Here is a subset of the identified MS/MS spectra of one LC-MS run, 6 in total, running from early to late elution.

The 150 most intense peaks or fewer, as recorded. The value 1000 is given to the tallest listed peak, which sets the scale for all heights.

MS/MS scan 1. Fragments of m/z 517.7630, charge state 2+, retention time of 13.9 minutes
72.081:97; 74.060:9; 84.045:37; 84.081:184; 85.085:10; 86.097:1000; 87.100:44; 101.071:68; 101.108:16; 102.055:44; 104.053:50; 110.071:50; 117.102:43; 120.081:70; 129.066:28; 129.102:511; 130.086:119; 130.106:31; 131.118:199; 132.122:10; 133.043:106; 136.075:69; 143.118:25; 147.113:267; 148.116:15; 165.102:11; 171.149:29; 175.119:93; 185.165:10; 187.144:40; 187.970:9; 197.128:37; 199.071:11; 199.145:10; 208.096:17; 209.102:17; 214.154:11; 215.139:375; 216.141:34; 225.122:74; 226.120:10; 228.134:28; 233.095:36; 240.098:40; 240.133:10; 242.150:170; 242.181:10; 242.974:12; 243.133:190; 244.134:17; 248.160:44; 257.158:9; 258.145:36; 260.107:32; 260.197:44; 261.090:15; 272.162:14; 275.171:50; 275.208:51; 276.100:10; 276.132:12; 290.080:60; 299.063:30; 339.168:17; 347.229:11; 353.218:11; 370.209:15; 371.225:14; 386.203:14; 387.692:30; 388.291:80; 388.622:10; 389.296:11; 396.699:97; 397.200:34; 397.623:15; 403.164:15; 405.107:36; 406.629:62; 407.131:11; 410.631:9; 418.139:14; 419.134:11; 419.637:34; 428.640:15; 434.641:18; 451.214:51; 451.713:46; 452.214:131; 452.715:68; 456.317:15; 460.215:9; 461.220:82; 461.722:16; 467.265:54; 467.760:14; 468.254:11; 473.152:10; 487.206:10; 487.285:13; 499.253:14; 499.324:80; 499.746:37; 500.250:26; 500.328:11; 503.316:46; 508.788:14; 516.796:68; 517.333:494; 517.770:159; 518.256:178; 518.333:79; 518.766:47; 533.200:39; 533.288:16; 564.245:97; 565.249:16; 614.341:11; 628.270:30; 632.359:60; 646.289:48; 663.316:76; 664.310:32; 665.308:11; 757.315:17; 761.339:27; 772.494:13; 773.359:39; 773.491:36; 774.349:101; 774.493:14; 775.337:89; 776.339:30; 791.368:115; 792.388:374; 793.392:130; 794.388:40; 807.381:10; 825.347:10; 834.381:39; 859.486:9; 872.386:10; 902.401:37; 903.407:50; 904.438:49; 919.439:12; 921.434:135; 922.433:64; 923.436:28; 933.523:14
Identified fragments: y1 at 147.113; y2 at 260.197; y3 at 388.291; y4 at 503.316; y5 at 632.359; y6 at 792.388; y6²⁺ at 396.699; y7 at 921.434; y7²⁺ at 461.220; b2 at 243.133; b3 at 403.164; y1-H2O at 129.102; y1-NH3 at 130.086; y6-H2O²⁺ at 387.692; y7-H2O²⁺ at 452.214; b2-H2O at 225.122; b6-H2O at 757.315; a2 at 215.139; internal-EC[+57.0215] at 290.080; internal-C[+57.0215]ED at 405.107; internal-C[+57.0215]EDK at 533.200; E-H2O immonium at 84.045; K-NH3 immonium at 84.081; L/I immonium at 86.097; K immonium at 101.108; E immonium at 102.055; C(cam) immonium at 133.043; K-NH3 immonium iso1 at 85.085; L/I immonium iso1 at 87.100; y1-H2O iso1 at 130.106; y1 iso1 at 148.116; a2 iso1 at 216.141; b2 iso1 at 244.134; y3 iso1 at 389.296; y6²⁺ iso1 at 397.200; y7-H2O²⁺ iso1 at 452.715; y7²⁺ iso1 at 461.722; y6 iso1 at 793.392; y6 iso2 at 794.388; y7 iso1 at 922.433; y7 iso2 at 923.436
Proposed peptides:
1. IEC[+57.0215]EDKIK, probability 0.99
Modifications: carbamidomethylation on C3 | Calculated monoisotopic mass: 1033.5114 Da | Bonds covered: 7 of 7 | Source protein: Bifunctional glutamate/proline--tRNA ligase (A0A7M7QFY7) | Species: Nasonia vitripennis | Neutral mass: 1033.511 Da

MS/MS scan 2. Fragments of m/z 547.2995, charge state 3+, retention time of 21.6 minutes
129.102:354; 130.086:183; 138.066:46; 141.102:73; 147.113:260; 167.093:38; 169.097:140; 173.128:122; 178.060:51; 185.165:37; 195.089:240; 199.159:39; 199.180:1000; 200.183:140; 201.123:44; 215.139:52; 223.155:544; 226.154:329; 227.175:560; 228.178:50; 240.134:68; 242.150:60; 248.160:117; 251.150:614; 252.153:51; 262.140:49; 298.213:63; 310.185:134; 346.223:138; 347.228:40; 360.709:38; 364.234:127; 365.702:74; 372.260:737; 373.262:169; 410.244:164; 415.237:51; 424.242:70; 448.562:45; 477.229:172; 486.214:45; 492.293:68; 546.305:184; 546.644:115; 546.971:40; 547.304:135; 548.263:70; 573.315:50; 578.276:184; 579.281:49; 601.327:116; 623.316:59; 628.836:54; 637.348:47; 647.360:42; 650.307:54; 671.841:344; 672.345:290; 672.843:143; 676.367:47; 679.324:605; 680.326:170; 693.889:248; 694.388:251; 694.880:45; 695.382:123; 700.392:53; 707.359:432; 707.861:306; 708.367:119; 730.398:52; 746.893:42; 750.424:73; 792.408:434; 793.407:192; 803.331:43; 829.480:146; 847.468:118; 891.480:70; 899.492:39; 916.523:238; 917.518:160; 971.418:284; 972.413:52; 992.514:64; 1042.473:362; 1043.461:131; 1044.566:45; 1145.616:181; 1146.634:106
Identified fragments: y1 at 147.113; y3 at 372.260; y6 at 601.327; y7 at 700.392; y12²⁺ at 623.316; y13²⁺ at 671.841; y14²⁺ at 707.359; b2 at 227.175; b3 at 298.213; y1-H2O at 129.102; y1-NH3 at 130.086; a2 at 199.180; internal-APA at 240.134; a2 iso1 at 200.183; b2 iso1 at 228.178; y3 iso1 at 373.262; y13²⁺ iso1 at 672.345; y13²⁺ iso2 at 672.843; y14²⁺ iso1 at 707.861; y14²⁺ iso2 at 708.367
Proposed peptides:
1. IIAPAAC[+57.0215]DKVGGDPKK, probability 0.90
Modifications: carbamidomethylation on C7 | Calculated monoisotopic mass: 1638.8763 Da | Bonds covered: 7 of 15 | Neutral mass: 1638.877 Da
Probably mixed in: GHNKPITVLTTSQDK (3+), giving b2 at 195.089; y2 at 262.140; y4 at 477.229; y5 at 578.276; b6 at 647.360; y6 at 679.324; y7 at 792.408; y8 at 891.480

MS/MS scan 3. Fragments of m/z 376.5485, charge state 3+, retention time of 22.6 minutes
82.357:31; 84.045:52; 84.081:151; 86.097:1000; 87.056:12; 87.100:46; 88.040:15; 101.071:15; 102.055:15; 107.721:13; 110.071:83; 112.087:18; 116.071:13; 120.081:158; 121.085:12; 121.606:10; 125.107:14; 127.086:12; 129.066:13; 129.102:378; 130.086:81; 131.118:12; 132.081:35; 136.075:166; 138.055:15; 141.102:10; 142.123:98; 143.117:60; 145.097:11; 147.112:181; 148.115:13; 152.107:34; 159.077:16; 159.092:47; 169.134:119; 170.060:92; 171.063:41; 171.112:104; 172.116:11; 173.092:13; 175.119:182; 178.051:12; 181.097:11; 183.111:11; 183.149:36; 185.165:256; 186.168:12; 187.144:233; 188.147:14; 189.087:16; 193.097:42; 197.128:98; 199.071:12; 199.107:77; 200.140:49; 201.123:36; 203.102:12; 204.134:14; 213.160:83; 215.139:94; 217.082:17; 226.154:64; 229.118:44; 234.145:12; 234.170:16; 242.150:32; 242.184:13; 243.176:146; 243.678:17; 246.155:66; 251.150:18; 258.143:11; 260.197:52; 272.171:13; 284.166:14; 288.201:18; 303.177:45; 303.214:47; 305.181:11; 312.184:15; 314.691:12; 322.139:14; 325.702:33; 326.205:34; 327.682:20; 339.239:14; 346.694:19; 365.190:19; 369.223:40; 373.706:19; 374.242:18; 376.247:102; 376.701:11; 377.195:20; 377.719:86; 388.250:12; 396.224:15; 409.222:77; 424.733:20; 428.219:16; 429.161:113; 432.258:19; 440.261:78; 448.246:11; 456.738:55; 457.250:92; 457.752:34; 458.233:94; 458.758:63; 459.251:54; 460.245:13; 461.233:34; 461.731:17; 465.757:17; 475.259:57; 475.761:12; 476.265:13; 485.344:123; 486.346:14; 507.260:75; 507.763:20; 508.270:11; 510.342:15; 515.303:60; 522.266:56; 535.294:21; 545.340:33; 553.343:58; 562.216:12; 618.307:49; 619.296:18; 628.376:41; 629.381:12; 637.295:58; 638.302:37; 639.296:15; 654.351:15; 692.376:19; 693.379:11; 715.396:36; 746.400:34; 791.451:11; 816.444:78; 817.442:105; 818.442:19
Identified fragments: y1 at 147.112; y2 at 260.197; y4 at 485.344; y4²⁺ at 243.176; y6 at 715.396; y7 at 816.444; y8²⁺ at 457.250; b2 at 215.139; y1-H2O at 129.102; y1-NH3 at 130.086; y2-H2O at 242.184; y8-H2O²⁺ at 448.246; b2-H2O at 197.128; a2 at 187.144; internal-PKL at 339.239; internal-PTDD at 429.161; K-NH3 immonium at 84.081; L/I immonium at 86.097; D immonium at 88.040; L/I immonium iso1 at 87.100; y1 iso1 at 148.115; a2 iso1 at 188.147; y4²⁺ iso1 at 243.678; y8²⁺ iso1 at 457.752; y4 iso1 at 486.346
Proposed peptides:
1. LTPTDDPKLK, probability 0.99
Modifications: none | Calculated monoisotopic mass: 1126.6234 Da | Bonds covered: 6 of 9 | Neutral mass: 1126.624 Da

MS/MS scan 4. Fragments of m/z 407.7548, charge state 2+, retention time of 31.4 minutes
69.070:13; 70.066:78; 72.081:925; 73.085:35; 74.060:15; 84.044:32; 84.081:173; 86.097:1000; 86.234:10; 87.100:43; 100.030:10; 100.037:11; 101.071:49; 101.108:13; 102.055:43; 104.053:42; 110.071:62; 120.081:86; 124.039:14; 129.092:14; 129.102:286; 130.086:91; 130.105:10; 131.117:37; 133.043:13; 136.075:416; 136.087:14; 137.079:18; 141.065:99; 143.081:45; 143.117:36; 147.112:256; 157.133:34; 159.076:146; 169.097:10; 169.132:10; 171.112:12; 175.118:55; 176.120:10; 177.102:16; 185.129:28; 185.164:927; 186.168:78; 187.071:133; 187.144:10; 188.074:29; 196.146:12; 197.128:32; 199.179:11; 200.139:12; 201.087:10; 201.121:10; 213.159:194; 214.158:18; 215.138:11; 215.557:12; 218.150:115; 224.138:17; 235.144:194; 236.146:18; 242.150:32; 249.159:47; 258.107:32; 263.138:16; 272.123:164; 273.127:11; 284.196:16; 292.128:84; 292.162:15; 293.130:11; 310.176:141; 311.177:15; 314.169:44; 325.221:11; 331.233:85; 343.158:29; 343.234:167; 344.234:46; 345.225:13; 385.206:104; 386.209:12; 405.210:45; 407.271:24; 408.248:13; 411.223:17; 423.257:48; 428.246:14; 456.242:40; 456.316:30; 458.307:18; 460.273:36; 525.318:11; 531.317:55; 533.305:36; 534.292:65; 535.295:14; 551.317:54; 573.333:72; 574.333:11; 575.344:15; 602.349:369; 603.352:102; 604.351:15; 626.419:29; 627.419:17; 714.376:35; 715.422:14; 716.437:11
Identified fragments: y1 at 147.112; y2 at 218.150; y3 at 331.233; y4 at 460.273; y5 at 531.317; y6 at 602.349; b2 at 213.159; b3 at 284.196; y1-H2O at 129.102; y1-NH3 at 130.086; y2-H2O at 200.139; y2-NH3 at 201.121; a2 at 185.164; internal-AA at 143.081; internal-IA-CO at 157.133; internal-IA at 185.129; internal-AE at 201.087; internal-AAE at 272.123; internal-AEL at 314.169; internal-IAAE at 385.206; V immonium at 72.081; E-H2O immonium at 84.044; K-NH3 immonium at 84.081; L/I immonium at 86.097; K immonium at 101.108; E immonium at 102.055; V immonium iso1 at 73.085; L/I immonium iso1 at 87.100; y1-H2O iso1 at 130.105; a2 iso1 at 186.168; internal-AAE iso1 at 273.127; internal-IAAE iso1 at 386.209; y6 iso1 at 603.352; y6 iso2 at 604.351
Proposed peptides:
1. VIAAELAK, probability 0.99
Modifications: none | Calculated monoisotopic mass: 813.4960 Da | Bonds covered: 6 of 7 | Source protein: leucine--tRNA ligase (A0A7M7Q8K4) | Species: Nasonia vitripennis | Neutral mass: 813.495 Da

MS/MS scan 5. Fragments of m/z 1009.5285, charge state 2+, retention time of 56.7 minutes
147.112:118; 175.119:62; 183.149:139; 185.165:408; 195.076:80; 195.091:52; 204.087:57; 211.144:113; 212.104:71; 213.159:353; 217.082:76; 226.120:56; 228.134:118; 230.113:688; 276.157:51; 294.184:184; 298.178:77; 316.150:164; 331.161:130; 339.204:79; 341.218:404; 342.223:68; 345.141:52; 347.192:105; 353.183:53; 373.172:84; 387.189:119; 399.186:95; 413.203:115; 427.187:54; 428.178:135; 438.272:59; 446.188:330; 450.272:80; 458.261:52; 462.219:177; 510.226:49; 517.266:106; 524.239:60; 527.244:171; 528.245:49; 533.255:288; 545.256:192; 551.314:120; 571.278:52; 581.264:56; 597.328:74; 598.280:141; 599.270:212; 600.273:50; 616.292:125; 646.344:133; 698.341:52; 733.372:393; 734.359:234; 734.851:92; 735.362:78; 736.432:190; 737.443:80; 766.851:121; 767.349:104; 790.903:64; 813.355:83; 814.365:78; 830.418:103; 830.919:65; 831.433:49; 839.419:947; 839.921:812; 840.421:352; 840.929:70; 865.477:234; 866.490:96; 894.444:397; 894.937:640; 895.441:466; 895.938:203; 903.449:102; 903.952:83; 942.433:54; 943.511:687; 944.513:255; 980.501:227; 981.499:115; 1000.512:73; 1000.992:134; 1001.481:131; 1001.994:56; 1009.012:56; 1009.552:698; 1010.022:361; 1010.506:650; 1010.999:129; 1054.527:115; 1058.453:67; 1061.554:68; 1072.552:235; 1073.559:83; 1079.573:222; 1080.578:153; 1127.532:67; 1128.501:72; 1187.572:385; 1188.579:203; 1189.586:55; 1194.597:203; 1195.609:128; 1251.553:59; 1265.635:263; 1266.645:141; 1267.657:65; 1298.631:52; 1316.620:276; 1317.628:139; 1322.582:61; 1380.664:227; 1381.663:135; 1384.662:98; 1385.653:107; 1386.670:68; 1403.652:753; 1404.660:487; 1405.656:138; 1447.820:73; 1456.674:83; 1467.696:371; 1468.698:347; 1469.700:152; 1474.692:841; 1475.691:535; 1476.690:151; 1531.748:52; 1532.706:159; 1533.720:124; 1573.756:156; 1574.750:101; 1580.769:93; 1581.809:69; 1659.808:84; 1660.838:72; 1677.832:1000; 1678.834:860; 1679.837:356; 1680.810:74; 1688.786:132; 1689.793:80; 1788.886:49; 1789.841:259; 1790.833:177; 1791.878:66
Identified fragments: y1 at 147.112; y2 at 294.184; y4 at 450.272; y5 at 551.314; y7 at 736.432; y8 at 865.477; y9 at 980.501; y10 at 1079.573; y11 at 1194.597; y12 at 1265.635; y13 at 1380.664; y14 at 1467.696; y15 at 1580.769; y16 at 1677.832; y16²⁺ at 839.419; y17²⁺ at 903.449; b2 at 213.159; b3 at 341.218; b4 at 438.272; y10-H2O at 1061.554; y16-H2O at 1659.808; y16-H2O²⁺ at 830.418; y17-H2O²⁺ at 894.444; y17-NH3²⁺ at 894.937; a2 at 185.165; prec-H2O²⁺ at 1000.512; internal-PL-CO at 183.149; internal-PL at 211.144; internal-QP at 226.120; internal-VQ at 228.134; internal-PLS at 298.178; internal-LSD at 316.150; internal-QPL at 339.204; internal-LSDA at 387.189; internal-PLSD at 413.203; internal-PLSDAD at 599.270; b3 iso1 at 342.223; internal-PLSDAD iso1 at 600.273; y16-H2O²⁺ iso1 at 830.919; y16²⁺ iso1 at 839.921; y16²⁺ iso2 at 840.421; y16²⁺ iso3 at 840.929; y17-NH3²⁺ iso1 at 895.441; y17-NH3²⁺ iso2 at 895.938; y17²⁺ iso1 at 903.952; y9 iso1 at 981.499; y10 iso1 at 1080.578; y11 iso1 at 1195.609; y12 iso1 at 1266.645; y12 iso2 at 1267.657; y13 iso1 at 1381.663; y14 iso1 at 1468.698; y14 iso2 at 1469.700; y16 iso1 at 1678.834; y16 iso2 at 1679.837
Proposed peptides:
1. LVQPLSDADVDEGKTGVFK, probability 0.99
Modifications: none | Calculated monoisotopic mass: 2017.0368 Da | Bonds covered: 15 of 18 | Neutral mass: 2017.042 Da
Probably mixed in: TQTDVASEDEPISLADAEK (2+), giving b2 at 230.113; y2 at 276.157; b3 at 331.161; y3 at 347.192; b4 at 446.188; y4 at 462.219; y5 at 533.255; b5 at 545.256; b6 at 616.292; y6 at 646.344; y7 at 733.372; y9 at 943.511; y10 at 1072.552; y11 at 1187.572; y12 at 1316.620; y13 at 1403.652; y14 at 1474.692; y15 at 1573.756; y16 at 1688.786; y17 at 1789.841

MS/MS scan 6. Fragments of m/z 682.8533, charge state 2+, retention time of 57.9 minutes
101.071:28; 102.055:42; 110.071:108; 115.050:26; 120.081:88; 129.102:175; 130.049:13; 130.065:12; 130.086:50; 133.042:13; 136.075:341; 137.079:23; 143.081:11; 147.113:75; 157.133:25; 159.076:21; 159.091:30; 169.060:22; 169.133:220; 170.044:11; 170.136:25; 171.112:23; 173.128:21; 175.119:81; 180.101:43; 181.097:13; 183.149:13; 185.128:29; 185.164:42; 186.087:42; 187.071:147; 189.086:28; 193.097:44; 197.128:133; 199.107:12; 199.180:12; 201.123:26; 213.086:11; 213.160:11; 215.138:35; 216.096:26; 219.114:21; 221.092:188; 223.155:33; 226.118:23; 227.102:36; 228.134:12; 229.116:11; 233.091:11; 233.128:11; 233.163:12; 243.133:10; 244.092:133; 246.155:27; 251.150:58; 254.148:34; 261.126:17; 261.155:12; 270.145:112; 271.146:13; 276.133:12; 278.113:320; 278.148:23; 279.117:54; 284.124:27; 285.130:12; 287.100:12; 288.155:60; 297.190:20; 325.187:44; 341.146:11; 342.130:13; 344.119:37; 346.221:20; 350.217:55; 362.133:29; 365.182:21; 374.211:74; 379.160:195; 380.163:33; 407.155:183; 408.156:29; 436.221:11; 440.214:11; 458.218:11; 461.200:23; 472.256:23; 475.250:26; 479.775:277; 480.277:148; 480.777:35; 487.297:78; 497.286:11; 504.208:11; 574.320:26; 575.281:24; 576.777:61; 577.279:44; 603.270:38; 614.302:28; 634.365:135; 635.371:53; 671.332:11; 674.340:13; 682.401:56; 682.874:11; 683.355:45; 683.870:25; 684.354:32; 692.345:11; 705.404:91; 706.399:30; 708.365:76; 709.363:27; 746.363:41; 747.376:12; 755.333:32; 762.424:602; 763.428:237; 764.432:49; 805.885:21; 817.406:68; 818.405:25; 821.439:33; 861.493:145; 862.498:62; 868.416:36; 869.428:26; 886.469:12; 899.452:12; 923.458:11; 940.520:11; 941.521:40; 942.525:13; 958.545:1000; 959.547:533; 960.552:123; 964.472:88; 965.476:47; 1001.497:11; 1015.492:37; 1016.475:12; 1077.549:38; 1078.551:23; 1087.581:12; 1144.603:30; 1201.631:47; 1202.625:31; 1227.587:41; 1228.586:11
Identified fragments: y1 at 175.119; y2 at 246.155; y3 at 374.211; y4 at 487.297; y5 at 634.365; y6 at 705.404; y7 at 762.424; y8 at 861.493; y9 at 958.545; y9²⁺ at 479.775; y10 at 1087.581; y11 at 1144.603; y12 at 1201.631; b2 at 221.092; b3 at 278.113; b4 at 407.155; b5 at 504.208; b6 at 603.270; y9-NH3 at 941.521; a2 at 193.097; a4 at 379.160; a6 at 575.281; prec-NH3²⁺ at 674.340; internal-GG at 115.050; internal-GE-CO at 159.076; internal-GE-H2O at 169.060; internal-PV-CO at 169.133; internal-GE at 187.071; internal-PV at 197.128; internal-EP-CO at 199.107; internal-AF at 219.114; internal-EP at 227.102; internal-VGA at 228.134; internal-GGE at 244.092; internal-PVG at 254.148; internal-GAF at 276.133; internal-GEP at 284.124; internal-PVGA at 325.187; internal-GGEP at 341.146; internal-PVGAF at 472.256; Q immonium at 101.071; E immonium at 102.055; F immonium at 120.081; Y immonium at 136.075; Y immonium iso1 at 137.079; internal-PV-CO iso1 at 170.136; b3 iso1 at 279.117; internal-GEP iso1 at 285.130; a4 iso1 at 380.163; b4 iso1 at 408.156; y9²⁺ iso1 at 480.277; y9²⁺ iso2 at 480.777; y5 iso1 at 635.371; y7 iso1 at 763.428; y7 iso2 at 764.432; y8 iso1 at 862.498; y9-NH3 iso1 at 942.525; y9 iso1 at 959.547; y9 iso2 at 960.552; y12 iso1 at 1202.625
Proposed peptides:
1. YGGEPVGAFIQAR, probability 0.99
Modifications: none | Calculated monoisotopic mass: 1363.6884 Da | Bonds covered: 12 of 12 | Neutral mass: 1363.692 Da

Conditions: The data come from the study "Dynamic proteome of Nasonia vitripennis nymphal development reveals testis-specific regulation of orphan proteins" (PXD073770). Organism of origin: Nasonia vitripennis. The sample was digested using trypsin. Mass spectrometer used: Q Exactive HF.